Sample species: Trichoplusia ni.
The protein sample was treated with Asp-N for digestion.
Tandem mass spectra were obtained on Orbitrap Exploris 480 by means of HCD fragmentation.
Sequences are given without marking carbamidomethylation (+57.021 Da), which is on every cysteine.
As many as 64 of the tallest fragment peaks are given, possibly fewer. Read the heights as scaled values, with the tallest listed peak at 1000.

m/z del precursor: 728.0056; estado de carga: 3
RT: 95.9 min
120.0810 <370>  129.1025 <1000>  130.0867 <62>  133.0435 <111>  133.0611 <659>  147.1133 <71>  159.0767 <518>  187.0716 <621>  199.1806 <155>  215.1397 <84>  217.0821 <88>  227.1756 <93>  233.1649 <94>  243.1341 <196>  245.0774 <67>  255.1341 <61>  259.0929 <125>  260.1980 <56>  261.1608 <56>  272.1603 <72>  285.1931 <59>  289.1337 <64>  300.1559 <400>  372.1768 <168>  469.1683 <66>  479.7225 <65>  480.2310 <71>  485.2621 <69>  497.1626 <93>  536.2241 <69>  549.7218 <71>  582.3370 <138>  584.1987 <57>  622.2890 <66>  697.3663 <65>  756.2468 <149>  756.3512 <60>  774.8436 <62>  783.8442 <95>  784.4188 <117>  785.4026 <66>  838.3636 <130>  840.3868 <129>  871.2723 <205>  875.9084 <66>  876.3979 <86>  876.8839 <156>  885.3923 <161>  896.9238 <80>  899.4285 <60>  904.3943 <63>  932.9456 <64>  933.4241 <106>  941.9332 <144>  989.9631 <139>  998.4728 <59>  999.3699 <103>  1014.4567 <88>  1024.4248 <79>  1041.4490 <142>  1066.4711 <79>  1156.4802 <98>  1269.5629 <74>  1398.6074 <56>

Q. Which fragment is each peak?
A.
| m/z | ion |
|---|---|
| 133.06 | y(1) |
| 159.08 | a(2) |
| 187.07 | b(2) |
| 199.18 | internal LL-CO |
| 215.14 | internal LE-CO |
| 227.18 | internal LL |
| 243.13 | internal LE |
| 259.09 | internal EE |
| 272.16 | a(3) |
| 300.16 | b(3) |
| 372.18 | internal LEE |
| 480.23 | internal DHRA |
| 485.26 | internal LLEE |
| 756.35 | y(13)^2 |
| 876.88 | y(15)-NH3^2 |
| 885.39 | y(15)^2 |
| 904.39 | y(8) |
| 933.42 | y(16)-NH3^2 |
| 941.93 | y(16)^2 |
| 989.96 | b(17)^2 |
| 998.47 | y(17)^2 |
| 1024.42 | y(9)-NH3 |
| 1041.45 | y(9) |
| 1156.48 | y(10) |
| 1269.56 | y(11) |
| 1398.61 | y(12) |

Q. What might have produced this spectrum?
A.
#1 DALLEELELDHRAN(deam)GWDAN, probability 0.95

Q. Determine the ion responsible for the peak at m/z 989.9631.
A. m/z 989.9631, ion b(17)^2, the first 17 residues (DALLEELELDHRANGWD), charge 2+.

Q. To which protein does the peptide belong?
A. Ataxin-2-like protein (LOC113495904, A0A7E5VQT9), residues 162 to 180 (other genes whose proteins hold it: 1).

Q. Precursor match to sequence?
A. The error is -1.1 ppm, given a calculated m/z of 728.0064.